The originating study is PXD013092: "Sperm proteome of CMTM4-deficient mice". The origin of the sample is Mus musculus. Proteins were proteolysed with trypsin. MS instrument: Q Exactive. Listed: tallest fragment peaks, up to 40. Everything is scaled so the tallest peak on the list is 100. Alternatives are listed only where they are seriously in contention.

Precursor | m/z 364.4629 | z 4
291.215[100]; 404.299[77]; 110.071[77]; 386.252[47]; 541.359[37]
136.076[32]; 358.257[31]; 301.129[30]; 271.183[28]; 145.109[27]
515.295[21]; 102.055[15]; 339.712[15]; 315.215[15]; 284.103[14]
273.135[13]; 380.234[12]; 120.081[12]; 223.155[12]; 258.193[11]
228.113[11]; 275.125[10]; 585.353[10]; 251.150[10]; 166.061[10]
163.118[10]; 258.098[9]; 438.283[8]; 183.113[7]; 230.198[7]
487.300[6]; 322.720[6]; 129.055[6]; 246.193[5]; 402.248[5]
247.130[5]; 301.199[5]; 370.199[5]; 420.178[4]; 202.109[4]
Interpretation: [iTRAQ4plex]-IGAEVYHHLK[iTRAQ4plex] (confidence 0.99)
Explained intensity: 81% | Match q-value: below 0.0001 | Organism: Mus musculus | Observed mass: 1453.822 Da | Stretches of unproven order: V5-Y6
Peak annotations: {"imm E": 102.055, "imm H": 110.071, "imm Y": 136.076, "cleaved tag": 145.109, "HL-CO internal": 223.155, "a1+": 230.198, "HH-CO internal": 247.130, "HL internal": 251.150, "b1+": 258.193, "y3++": 271.183, "YH-CO internal": 273.135, "HH internal": 275.125, "y1+": 291.215, "YH internal": 301.129, "b2+": 315.215, "y4++": 339.712, "a3+": 358.257, "b3+": 386.252, "y2+": 404.299, "a4+": 487.300, "b4+": 515.295, "y3+": 541.359}